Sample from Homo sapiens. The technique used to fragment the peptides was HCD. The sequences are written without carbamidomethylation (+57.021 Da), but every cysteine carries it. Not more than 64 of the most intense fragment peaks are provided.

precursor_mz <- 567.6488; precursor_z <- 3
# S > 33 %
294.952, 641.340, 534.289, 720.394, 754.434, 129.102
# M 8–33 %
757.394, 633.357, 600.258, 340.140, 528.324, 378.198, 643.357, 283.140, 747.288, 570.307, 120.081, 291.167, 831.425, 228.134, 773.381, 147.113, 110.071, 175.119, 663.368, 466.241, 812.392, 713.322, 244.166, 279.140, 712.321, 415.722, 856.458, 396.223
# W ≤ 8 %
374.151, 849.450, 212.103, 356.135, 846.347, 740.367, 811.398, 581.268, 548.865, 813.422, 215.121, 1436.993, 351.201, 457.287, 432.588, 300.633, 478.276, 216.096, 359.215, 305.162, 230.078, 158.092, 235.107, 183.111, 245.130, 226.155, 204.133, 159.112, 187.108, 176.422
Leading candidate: KVMPNAIVQSVGVSSGK [99%]
Mods: none
Calculated monoisotopic mass: 1699.9291 Da
Source protein: Apoptosis-inducing factor 1, mitochondrial (AIFM1, O95831)
Protein positions: 362-378
Organism: Homo sapiens
Measured neutral mass: 1699.925 Da
Residues the ladder does not order: K1-M3, P4-N5, V8-Q9, G12-V13
Peak identities: 129.10 = y1-H2O; 147.11 = y1; 187.11 = y2-NH3; 204.13 = y2; 283.14 = internal PNA; 291.17 = y3; 359.22 = b3; 378.20 = y4; 396.22 = internal PNAI; 415.72 = y9-H2O++; 534.29 = y6; 570.31 = b5; 633.36 = y7; 641.34 = b6; 720.39 = y8; 754.43 = b7; 831.43 = y9-NH3